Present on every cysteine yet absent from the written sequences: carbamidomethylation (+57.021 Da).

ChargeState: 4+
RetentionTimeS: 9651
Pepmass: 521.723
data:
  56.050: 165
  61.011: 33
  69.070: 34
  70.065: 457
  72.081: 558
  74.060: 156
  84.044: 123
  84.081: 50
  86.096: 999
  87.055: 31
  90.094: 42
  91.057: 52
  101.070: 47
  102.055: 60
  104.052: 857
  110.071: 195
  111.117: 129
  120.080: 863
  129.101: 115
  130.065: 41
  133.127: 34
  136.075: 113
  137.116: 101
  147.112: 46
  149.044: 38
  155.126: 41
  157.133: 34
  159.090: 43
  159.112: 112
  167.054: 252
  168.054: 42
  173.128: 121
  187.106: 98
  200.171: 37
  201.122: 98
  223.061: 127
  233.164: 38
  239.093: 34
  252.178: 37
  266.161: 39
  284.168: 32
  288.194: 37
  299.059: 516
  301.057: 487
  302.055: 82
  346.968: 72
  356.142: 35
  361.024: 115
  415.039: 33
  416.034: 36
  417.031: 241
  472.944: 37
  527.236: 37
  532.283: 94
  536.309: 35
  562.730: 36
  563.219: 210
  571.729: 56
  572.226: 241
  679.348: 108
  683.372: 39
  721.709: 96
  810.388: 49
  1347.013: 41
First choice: PSQ(deam)MEHAMETMMFTFHK
Probability correct: 0.90
Chemical formula: C90H134N22O27S4
Explained intensity: 40%
Backbone bonds with an ion: 7 of 16
Measured neutral mass: 2082.863 Da
Assignments: [(70.065, "imm(P)"), (74.060, "y1^2+"), (84.044, "imm(E-H2O)"), (84.081, "imm(K-NH3)"), (102.055, "imm(E)"), (104.052, "imm(M)"), (110.071, "imm(H)"), (120.080, "imm(F)"), (129.101, "y1-H2O"), (147.112, "y1"), (266.161, "y2-H2O"), (284.168, "y2"), (356.142, "b6^2+"), (532.283, "y4"), (563.219, "b10-H2O^2+"), (572.226, "b10^2+"), (679.348, "y5"), (810.388, "y6")]

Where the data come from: Species: Homo sapiens. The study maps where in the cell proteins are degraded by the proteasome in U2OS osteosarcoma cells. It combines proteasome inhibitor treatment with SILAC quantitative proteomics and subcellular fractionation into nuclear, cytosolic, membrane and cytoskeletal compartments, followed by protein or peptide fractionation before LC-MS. Cleavage enzyme: trypsin. MS/MS fragmentation: HCD.